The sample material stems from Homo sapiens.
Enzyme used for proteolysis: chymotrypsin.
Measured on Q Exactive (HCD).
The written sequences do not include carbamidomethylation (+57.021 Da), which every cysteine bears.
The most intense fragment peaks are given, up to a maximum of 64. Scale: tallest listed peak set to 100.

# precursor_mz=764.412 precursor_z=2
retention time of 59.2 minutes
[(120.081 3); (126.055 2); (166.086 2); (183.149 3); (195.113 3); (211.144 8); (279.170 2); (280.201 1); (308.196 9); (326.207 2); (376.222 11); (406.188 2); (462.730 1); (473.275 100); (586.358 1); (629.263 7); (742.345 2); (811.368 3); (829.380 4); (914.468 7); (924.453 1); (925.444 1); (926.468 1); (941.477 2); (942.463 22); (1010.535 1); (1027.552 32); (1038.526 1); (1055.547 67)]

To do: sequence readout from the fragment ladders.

For precursor m/z 764.412 and charge 2+: neutral mass 1526.809 Da.

Stepping through the y ions from the C-terminus, beginning from water plus a proton (19.018):
y1 166.086: +147.068 = F
y2 279.170: +113.084 = L/I
y3 376.222: +97.052 = P
y4 473.275: +97.053 = P
y5 586.358: +113.083 = L/I
From the last y ion up to MH+: 941.46 = a stretch of undetermined residues

b series from the N-terminal end, starting value H+ (1.007):
b? 629.263: +628.256 = a stretch of undetermined residues
b? 742.345: +113.082 = L/I
b? 829.380: +87.035 = S
b? 942.463: +113.083 = L/I
b? 1055.547: +113.084 = L/I

Result: [628.256]LSLLPPLF, incomplete where a mass is shown. L = Leu or Ile.

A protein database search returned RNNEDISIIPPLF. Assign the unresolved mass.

RNNED accounts for the 628.256 gap (calc. 628.257).
Peptide mass: 1526.809 Da (calculated).

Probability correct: 99%
Peaks accounted for: 120.081 is F immonium, 166.086 is y1, 183.149 is int IP-CO, 195.113 is int PP, 211.144 is int IP, 279.170 is y2, 308.196 is int IPP, 376.222 is y3, 406.188 is b7-H2O 2+, 462.730 is b8-H2O 2+, 473.275 is y4, 586.358 is y5, 629.263 is b5, 742.345 is b6, 811.368 is b7-H2O, 829.380 is b7, 914.468 is a8, 924.453 is b8-H2O, 925.444 is b8-NH3, 942.463 is b8, 1027.552 is a9, 1038.526 is b9-NH3, 1055.547 is b9